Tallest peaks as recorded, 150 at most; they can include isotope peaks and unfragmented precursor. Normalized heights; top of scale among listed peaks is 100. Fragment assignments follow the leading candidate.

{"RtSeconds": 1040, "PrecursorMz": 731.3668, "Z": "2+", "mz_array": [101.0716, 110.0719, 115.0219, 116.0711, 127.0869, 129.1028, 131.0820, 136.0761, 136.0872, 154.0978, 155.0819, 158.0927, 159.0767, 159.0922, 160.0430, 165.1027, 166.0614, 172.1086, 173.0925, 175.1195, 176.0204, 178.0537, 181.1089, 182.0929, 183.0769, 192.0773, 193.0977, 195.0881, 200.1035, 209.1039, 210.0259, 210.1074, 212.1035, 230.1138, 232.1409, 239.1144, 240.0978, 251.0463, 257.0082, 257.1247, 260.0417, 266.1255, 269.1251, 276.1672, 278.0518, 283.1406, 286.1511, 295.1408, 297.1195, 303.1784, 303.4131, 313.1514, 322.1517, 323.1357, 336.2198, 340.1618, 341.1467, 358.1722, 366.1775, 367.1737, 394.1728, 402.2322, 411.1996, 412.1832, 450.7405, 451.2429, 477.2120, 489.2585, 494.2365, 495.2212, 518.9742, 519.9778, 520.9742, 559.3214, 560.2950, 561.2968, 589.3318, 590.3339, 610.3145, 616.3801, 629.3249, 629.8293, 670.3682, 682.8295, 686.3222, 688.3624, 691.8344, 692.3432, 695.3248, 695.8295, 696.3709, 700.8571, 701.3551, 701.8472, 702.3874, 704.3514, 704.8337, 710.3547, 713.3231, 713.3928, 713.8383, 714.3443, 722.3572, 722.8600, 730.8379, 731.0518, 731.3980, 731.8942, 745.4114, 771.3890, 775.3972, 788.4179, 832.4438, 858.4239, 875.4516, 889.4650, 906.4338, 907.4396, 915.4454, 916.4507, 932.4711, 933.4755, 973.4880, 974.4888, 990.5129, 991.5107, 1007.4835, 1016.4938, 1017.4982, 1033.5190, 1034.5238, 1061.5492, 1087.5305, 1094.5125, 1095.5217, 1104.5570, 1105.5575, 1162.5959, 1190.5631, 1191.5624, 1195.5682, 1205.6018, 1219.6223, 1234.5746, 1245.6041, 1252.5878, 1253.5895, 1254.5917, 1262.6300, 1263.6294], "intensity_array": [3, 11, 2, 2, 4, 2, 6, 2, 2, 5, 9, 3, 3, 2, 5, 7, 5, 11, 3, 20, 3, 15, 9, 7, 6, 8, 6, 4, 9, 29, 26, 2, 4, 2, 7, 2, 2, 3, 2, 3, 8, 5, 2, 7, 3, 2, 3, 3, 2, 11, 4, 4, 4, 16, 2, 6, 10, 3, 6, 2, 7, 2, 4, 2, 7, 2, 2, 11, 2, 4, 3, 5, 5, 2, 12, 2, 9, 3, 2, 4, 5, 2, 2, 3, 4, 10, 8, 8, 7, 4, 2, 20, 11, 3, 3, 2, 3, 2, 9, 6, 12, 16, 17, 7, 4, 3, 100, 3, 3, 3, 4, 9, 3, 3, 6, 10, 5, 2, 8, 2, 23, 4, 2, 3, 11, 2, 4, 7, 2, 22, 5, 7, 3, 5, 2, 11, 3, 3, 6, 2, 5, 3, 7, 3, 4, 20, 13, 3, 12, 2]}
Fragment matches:
175.12  y_1
232.14  y_2
303.18  y_3
489.26  y_4
560.30  y_5
788.42  y_7
875.45  y_8
932.47  y_9
1033.52  y_10
1104.56  y_11
1205.60  y_12
1262.63  y_13
200.10  b_2
257.12  b_3
358.17  b_4
158.09  y_1-NH3
286.15  y_3-NH3
771.39  y_7-NH3
858.42  y_8-NH3
915.45  y_9-NH3
1016.49  y_10-NH3
1087.53  y_11-NH3
1245.60  y_13-NH3
182.09  b_2-H2O
183.08  b_2-NH3
239.11  b_3-H2O
240.10  b_3-NH3
340.16  b_4-H2O
341.15  b_4-NH3
411.20  b_5-H2O
412.18  b_5-NH3
713.32  b_9-H2O
101.07  a_1
172.11  a_2
722.36  precursor-H2O^2+
212.10  int AGT-H2O
230.11  int AGT
159.09  immonium W
561.30  y_5 isotope
722.86  precursor-H2O^2+ isotope
916.45  y_9-NH3 isotope
933.48  y_9 isotope
1017.50  y_10-NH3 isotope
1034.52  y_10 isotope
1105.56  y_11 isotope
1263.63  y_13 isotope
Sequence: QAGTATGSGK[Carbamyl]AWAGR (confidence 90%)
Modified residues: carbamylation on K10
Formula: C60H96N22O21
Theoretical neutral mass: 1460.7120 Da
Precursor mass error: +4.8 ppm
Bonds covered: 12 of 14
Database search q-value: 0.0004
Order not fixed by the main ion series: Q1-A2, G9-K10

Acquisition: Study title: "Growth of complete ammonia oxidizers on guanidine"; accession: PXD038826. Taxon: Candidatus Nitrospira inopinata. The enzyme used for digestion was trypsin. Note that the data were acquired on Q Exactive HF with HCD fragmentation.